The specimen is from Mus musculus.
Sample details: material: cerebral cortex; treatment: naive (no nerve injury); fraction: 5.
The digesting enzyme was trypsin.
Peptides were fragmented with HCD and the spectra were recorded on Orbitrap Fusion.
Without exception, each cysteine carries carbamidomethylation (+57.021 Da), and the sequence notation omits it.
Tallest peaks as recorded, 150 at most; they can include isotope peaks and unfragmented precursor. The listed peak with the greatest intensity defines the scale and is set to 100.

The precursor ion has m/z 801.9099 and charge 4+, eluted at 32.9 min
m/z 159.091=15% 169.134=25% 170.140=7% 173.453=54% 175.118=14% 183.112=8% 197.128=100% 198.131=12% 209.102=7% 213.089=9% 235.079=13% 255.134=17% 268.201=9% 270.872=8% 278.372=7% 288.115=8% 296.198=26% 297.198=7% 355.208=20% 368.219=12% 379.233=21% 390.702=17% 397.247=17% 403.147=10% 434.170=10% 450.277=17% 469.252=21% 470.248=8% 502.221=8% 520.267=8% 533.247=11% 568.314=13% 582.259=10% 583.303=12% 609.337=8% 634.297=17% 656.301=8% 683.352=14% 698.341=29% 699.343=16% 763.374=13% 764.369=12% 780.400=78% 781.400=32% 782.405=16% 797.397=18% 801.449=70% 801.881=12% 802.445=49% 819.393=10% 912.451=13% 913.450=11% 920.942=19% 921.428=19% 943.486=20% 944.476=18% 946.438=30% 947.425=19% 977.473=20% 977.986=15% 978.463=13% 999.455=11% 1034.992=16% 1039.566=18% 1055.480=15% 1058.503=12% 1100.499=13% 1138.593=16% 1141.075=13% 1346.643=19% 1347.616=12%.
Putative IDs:
1) [Delta:H(2)C(2)]-LGVTADDVKNVIIWGNHSSTQYPDVNHAK [fairly confident]
Modifications: an acetaldehyde adduct on the N-terminus; Precursor error: +3.3 ppm; Matched intensity: 51%; From protein: Malate dehydrogenase, cytoplasmic (Mdh1, P14152); Position in protein: 171-199
Labelled peaks: 197.128 -> b2 | 780.400 -> y7 | 781.400 -> y7 iso1 | 698.341 -> b7 | 296.198 -> b3 | 169.134 -> a2 | 379.233 -> b4-H2O | 469.252 -> y4 | 977.473 -> y17++ | 355.208 -> y3 | 1346.643 -> y12 | 797.397 -> b8 | 390.702 -> y7++ | 634.297 -> int(PDVNHA) | 450.277 -> b5-H2O | 397.247 -> b4 | 699.343 -> b7 iso1 | 782.405 -> y7 iso2 | 1138.593 -> b11 | 159.091 -> imm W | 683.352 -> y6 | 763.374 -> y7-NH3 | 568.314 -> y5 | 583.303 -> b6 | 198.131 -> b2 iso1 | 533.247 -> y14+++ | 403.147 -> int(TADD) | 268.201 -> a3 | 213.089 -> int(PD) | 520.267 -> b10++ | 297.198 -> b3 iso1 | 170.140 -> a2 iso1 | 209.102 -> int(HA)